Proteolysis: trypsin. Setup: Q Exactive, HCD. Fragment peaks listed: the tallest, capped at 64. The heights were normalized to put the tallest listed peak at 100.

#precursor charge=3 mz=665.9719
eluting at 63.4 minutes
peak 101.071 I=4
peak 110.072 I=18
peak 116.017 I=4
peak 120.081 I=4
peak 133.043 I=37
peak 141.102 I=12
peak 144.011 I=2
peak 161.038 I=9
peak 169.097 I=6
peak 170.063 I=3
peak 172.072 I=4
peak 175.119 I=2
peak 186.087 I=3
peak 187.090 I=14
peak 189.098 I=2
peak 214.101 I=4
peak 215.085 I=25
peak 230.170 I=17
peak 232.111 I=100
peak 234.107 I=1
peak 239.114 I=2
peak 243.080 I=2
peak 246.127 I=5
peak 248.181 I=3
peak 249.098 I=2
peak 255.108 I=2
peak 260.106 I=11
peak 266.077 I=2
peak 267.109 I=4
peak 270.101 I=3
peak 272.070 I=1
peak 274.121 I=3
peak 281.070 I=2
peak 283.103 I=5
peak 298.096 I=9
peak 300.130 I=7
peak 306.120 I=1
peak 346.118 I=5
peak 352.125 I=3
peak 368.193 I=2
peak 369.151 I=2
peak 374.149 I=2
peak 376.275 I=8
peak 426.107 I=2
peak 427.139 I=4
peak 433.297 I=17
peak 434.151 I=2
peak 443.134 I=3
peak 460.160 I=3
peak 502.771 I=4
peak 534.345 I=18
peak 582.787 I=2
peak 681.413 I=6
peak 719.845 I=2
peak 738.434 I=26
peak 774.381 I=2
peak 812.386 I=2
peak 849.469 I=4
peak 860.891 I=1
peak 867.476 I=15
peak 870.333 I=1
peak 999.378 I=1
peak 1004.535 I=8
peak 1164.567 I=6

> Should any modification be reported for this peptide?
Yes. To be listed: carbamidomethylation on C1, carbamidomethylation on C6, carbamidomethylation on C8 and a TMT 6/10/11-plex tag on K15.

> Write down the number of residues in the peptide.
Length: 15 residues.

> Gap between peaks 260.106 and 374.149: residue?
The two peaks differ by 114.043; this matches asparagine (N), residue mass 114.043.

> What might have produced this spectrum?
C[Carbamidomethyl]VNGQC[Carbamidomethyl]IC[Carbamidomethyl]HEGFTGK[TMT6plex], high

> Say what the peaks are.
101.07 [Imm-Q] | 110.07 [Imm-H] | 120.08 [Imm-F] | 133.04 [a1] | 172.07 [int. NG] | 186.09 [int. GQ] | 230.17 [whole tag] | 232.11 [a2] | 239.11 [int. HE-CO] | 246.13 [int. C[Carbamidomethyl]I-CO] | 249.10 [int. HE-H2O] | 260.11 [b2] | 267.11 [int. HE] | 270.10 [int. C[Carbamidomethyl]H-CO] | 274.12 [int. C[Carbamidomethyl]I] | 298.10 [int. C[Carbamidomethyl]H] | 300.13 [int. NGQ] | 346.12 [int. GQC[Carbamidomethyl]] | 374.15 [b3] | 376.28 [y1] | 427.14 [int. C[Carbamidomethyl]HE] | 433.30 [y2] | 434.15 [int. C[Carbamidomethyl]IC[Carbamidomethyl]] | 460.16 [int. NGQC[Carbamidomethyl]] | 502.77 [y7++] | 534.35 [y3] | 582.79 [y8++] | 681.41 [y4] | 738.43 [y5] | 849.47 [y6-H2O] | 867.48 [y6] | 1004.54 [y7] | 1164.57 [y8]

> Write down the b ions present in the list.
b2 and b3.

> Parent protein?
Tenascin (Tnc, Q80YX1), residues 542 to 556.

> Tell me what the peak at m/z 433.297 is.
The peak at m/z 433.297 is y2: the last 2 residues (GK), charge 1+.